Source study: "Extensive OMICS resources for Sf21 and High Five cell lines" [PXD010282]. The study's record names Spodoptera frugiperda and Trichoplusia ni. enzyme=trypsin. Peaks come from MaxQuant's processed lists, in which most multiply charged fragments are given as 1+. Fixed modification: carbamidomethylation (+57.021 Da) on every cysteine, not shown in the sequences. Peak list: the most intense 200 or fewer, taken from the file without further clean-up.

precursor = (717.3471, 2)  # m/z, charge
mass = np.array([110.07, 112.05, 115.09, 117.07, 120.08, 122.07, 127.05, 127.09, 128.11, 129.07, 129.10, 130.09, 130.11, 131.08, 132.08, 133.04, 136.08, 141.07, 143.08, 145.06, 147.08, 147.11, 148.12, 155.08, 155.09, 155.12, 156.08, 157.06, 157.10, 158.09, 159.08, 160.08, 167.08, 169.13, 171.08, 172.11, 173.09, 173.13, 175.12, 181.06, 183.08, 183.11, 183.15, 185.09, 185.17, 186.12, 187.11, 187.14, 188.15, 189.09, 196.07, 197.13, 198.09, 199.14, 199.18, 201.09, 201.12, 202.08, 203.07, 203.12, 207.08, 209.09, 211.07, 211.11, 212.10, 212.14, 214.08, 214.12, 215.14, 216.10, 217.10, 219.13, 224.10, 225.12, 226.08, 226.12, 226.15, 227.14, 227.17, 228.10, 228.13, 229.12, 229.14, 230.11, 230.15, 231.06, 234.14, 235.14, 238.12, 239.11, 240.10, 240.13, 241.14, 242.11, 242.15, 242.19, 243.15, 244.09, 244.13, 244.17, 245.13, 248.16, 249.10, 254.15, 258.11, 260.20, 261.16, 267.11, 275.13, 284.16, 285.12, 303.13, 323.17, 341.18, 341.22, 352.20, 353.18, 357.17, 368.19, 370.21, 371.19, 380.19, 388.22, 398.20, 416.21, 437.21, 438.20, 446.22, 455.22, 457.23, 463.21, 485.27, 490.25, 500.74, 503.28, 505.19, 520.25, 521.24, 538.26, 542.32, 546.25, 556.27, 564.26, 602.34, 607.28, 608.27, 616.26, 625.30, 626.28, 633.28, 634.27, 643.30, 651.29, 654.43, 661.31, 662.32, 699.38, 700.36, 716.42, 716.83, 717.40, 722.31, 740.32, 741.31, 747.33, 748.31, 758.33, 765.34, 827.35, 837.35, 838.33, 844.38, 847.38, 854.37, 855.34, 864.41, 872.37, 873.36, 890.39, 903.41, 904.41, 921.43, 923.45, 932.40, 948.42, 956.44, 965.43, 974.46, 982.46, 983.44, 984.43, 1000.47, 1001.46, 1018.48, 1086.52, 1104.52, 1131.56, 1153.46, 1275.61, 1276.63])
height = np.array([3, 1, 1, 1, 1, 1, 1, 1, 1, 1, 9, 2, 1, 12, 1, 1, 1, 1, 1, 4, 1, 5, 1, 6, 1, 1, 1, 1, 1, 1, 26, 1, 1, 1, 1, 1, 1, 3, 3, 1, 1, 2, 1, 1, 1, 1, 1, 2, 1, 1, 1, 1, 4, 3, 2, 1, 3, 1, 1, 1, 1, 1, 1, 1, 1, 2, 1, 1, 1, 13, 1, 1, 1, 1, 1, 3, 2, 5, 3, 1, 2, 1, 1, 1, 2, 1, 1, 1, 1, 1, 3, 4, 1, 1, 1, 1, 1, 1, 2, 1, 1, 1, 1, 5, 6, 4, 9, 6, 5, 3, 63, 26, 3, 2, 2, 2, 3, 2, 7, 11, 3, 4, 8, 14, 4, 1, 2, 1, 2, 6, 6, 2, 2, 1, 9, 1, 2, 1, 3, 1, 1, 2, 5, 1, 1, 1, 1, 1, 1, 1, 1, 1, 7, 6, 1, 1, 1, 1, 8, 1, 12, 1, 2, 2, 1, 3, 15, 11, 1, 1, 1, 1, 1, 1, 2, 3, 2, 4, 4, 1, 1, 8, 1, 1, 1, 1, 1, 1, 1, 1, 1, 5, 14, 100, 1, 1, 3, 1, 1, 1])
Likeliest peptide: SAGSIPGVNSTSDNK
ID confidence: secure, 99%
Monoisotopic mass: 1432.6794 Da
Mass error: +0.2 ppm
Cleavages seen: 12 of 14
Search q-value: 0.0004
Precursor neutral mass: 1432.680 Da
Stretches of unproven order: S1-A2, S12-D13
Peak identities: y10 at 1018.48, b4-H2O at 285.12, b2 at 159.08, b4 at 303.13, y10-NH3 at 1001.46, b5-H2O at 398.20, b3 at 216.10, a2 at 131.08, y7 at 765.34, y2 at 261.16, y1-H2O at 129.10, y9 at 921.43, a5 at 388.22, y6 at 651.29, int. PGVN at 368.19, int. PG at 155.08, y4 at 463.21, y5 at 564.26, a4 at 275.13, y10-H2O at 1000.47, y1 at 147.11, int. PGV at 254.15, int. GS at 145.06, b3-H2O at 198.09, b5 at 416.21, int. SI-CO at 173.13, int. SI at 201.12, y8 at 864.41, y7-NH3 at 748.31, y11 at 1131.56, y2-NH3 at 244.13, int. PGVNS at 455.22, y1-NH3 at 130.09, int. SI-H2O at 183.11, int. PGVNST at 556.27, int. ST-H2O at 171.08, b2 isotope at 160.08, int. NS at 202.08, b3 isotope at 217.10, int. GS-CO at 117.07, y9-NH3 at 904.41, int. PG-CO at 127.09, y7-H2O at 747.33, y6-H2O at 633.28, y13 at 1275.61, y10-H2O 2+ at 500.74, int. GV at 157.10, int. AG at 129.07, y5-H2O at 546.25, b2-H2O at 141.07, y1-H2O isotope at 130.11, y6-NH3 at 634.27, y2-H2O at 243.15, a2 isotope at 132.08, y1 isotope at 148.12, int. VN at 214.12, y9-H2O at 903.41, y2-NH3 isotope at 245.13, int. GS-H2O at 127.05, int. VN-CO at 186.12, y8-NH3 at 847.38, int. SD at 203.07, int. ST at 189.09